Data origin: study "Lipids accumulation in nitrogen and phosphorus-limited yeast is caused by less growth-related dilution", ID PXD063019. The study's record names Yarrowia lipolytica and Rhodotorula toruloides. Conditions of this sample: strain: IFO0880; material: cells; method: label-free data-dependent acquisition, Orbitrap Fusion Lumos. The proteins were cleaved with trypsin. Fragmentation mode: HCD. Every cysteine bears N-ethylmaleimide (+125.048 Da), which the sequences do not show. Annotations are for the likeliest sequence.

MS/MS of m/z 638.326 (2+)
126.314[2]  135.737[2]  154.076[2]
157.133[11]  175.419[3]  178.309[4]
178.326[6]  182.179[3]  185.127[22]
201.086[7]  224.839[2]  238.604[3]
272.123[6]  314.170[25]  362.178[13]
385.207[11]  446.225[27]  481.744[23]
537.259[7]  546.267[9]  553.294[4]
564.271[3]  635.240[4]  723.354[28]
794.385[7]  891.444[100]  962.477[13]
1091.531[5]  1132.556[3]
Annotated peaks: y6 (723.354); y6^2 (362.178); y7 +A (794.385); y8 +P (891.444); y8^2 (446.225); y9 +A (962.477); y9^2 (481.744); y10 +E (1091.531); y10^2 (546.267); b2 +LA (185.127); b3 +E (314.170); b4 +A (385.207); b6 +PA (553.294); y10-18^2 (537.259); a2 (157.133); int(AE) (201.086); int(AEA) (272.123)
Candidate peptides: {"LAEAPAPQGHER": "90%"}
Monoisotopic mass: 1274.6367 Da
Matched intensity: 89%
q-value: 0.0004
Observed mass: 1274.637 Da
Residues the ladder does not order: L1-A2, P7-R12